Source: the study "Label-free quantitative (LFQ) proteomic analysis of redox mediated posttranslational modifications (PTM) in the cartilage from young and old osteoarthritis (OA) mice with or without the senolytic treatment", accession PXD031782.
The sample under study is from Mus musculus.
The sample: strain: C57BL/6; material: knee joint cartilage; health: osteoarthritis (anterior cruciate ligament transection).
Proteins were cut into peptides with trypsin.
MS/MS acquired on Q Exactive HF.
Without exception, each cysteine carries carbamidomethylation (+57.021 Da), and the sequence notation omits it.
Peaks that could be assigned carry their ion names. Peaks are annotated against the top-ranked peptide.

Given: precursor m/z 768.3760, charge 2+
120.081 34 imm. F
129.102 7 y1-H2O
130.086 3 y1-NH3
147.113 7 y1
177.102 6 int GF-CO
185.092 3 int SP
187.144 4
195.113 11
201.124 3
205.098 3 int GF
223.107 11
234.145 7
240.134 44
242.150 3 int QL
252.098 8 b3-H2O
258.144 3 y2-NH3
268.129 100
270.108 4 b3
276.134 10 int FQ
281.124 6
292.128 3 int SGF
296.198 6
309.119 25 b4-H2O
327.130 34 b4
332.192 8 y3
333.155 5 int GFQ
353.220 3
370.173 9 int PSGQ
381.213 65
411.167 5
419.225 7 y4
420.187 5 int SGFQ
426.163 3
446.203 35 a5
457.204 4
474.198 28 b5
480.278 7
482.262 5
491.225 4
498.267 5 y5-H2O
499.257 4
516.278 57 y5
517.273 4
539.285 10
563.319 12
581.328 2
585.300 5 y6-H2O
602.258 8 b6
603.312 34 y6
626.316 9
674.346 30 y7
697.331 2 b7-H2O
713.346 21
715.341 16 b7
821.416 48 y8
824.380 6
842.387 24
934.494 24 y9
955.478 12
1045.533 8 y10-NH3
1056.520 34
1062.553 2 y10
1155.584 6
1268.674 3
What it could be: {"[-17.0265]-QASGFQLFASPSGQK": 0.99}
PTMs: cyclisation to pyroglutamate on the N-terminus
Chemical formula: C69H102N18O22
Monoisotopic mass: 1534.7416 Da
Error: -2.7 ppm
Cleavages seen: 11 of 14
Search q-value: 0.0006
Protein: Lactotransferrin (Ltf, P08071)
Residues: 300-314
Protein's organism: Mus musculus
Measured neutral mass: 1534.737 Da
Order not fixed by the main ion series: Q1-S3, G13-Q14